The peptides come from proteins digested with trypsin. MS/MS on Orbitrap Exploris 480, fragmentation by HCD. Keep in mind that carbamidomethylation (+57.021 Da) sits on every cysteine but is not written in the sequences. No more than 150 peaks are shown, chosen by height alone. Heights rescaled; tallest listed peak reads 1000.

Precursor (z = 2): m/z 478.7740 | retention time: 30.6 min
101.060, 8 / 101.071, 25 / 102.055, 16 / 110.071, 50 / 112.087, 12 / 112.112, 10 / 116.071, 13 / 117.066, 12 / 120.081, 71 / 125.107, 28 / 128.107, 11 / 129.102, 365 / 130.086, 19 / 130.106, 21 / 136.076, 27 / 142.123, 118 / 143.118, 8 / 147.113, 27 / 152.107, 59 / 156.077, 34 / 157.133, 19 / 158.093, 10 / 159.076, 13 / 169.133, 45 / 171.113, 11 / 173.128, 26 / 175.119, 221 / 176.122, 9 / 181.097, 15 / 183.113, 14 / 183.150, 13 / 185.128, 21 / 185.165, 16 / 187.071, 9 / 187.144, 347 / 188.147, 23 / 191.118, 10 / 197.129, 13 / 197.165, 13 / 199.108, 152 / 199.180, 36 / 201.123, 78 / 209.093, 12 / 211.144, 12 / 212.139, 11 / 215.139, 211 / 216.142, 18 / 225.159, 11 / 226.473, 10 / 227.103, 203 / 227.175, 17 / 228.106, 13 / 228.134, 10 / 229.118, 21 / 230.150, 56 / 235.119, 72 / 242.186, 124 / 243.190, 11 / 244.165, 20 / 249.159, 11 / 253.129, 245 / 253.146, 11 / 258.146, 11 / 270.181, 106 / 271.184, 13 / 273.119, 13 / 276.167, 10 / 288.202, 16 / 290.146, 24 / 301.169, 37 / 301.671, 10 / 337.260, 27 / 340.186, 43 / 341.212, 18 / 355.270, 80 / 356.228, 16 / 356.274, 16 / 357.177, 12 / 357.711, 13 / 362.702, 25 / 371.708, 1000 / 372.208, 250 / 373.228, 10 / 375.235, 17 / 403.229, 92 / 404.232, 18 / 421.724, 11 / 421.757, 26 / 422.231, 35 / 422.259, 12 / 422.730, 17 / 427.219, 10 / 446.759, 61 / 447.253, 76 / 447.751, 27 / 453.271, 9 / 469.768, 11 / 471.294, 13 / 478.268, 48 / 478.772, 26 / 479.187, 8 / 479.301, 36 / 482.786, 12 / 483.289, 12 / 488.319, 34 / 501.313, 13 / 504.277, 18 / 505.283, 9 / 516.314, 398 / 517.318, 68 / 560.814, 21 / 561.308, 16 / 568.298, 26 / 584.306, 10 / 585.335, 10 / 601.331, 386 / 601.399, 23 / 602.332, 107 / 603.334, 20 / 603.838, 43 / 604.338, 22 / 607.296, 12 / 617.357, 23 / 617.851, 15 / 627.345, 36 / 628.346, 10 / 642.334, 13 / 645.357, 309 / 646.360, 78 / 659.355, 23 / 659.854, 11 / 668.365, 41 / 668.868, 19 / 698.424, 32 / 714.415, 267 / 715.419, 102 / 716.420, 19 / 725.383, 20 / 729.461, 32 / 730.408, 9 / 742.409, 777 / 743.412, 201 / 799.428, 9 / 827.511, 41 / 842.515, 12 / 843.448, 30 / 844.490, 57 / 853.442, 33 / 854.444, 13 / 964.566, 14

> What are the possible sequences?
1. LTPELIDR	secure, 99%

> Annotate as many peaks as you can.
imm(E) 102.055
imm(R-NH3) 112.087
y1-NH3 158.093
internal-TP-CO 171.113
y1 175.119
y1 isotope 176.122
internal-TP-H2O 181.097
a2 187.144
a2 isotope 188.147
b2-H2O 197.129
internal-TP 199.108
internal-LI-CO 199.180
internal-ID-CO 201.123
internal-PE-H2O 209.093
b2 215.139
b2 isotope 216.142
internal-PE 227.103
internal-LI 227.175
internal-PE isotope 228.106
internal-ID 229.118
y2-NH3 273.119
y2 290.146
internal-PEL 340.186
y6-H2O++ 362.702
y6++ 371.708
y6++ isotope 372.208
y3 403.229
y3 isotope 404.232
y7++ 422.231
y7++ isotope 422.730
internal-PELI 453.271
precursor-H2O++ 469.768
precursor++ 478.772
y4 516.314
y4 isotope 517.318
internal-PELID 568.298
y5-H2O 627.345
y5-H2O isotope 628.346
y5 645.357
y5 isotope 646.360
y6-NH3 725.383
y6 742.409
y6 isotope 743.412
y7 843.448

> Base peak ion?
You are looking at y6++ at m/z 371.708, which corresponds to the last 6 residues (PELIDR), charge 2+.

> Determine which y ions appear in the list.
y1, y2, y3, y4, y5, y6 and y7.

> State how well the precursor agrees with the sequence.
The theoretical m/z is 478.7742, which gives an error of -0.4 ppm.

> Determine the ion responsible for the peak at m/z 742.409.
That's y6 at m/z 742.409, in other words the last 6 residues (PELIDR), charge 1+.